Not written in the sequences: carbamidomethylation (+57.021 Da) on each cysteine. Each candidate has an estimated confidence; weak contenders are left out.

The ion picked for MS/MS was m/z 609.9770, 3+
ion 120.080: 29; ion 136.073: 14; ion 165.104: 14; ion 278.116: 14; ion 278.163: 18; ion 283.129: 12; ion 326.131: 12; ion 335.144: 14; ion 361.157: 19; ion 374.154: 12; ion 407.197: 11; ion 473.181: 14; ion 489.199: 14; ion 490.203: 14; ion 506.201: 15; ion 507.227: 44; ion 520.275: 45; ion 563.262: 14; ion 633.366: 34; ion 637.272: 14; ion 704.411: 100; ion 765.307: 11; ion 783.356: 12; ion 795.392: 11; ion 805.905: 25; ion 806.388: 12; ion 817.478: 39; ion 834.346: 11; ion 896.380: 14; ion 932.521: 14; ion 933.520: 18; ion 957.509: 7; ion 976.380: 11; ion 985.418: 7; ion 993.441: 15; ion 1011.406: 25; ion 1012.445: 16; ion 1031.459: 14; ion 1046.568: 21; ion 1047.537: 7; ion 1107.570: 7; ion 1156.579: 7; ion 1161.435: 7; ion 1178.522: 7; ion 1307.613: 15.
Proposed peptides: {"YNGATFQNDIALIEMK": "fairly confident, 90%"}
Elemental formula: C81H126N20O26S
Monoisotopic mass: 1826.8873 Da
Precursor mass error: +12.0 ppm
Matched intensity: 54%
Bonds covered: 9 of 15
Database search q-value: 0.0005
From protein: Complement factor I (Cfi, Q61129)
Residues: 441-456
Interpreted peaks:
120.080	imm(F)
136.073	imm(Y)
278.116	b2
407.197	y3
507.227	b5
520.275	y4
633.366	y5
637.272	b6-17
704.411	y6
765.307	b7-17
817.478	y7
896.380	b8
932.521	y8
1011.406	b9
1046.568	y9
1178.522	b11-17

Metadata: The specimen is from Mus musculus. Recorded for this sample: material: urine. The proteins had been digested by trypsin. The measurements were made on TripleTOF 5600.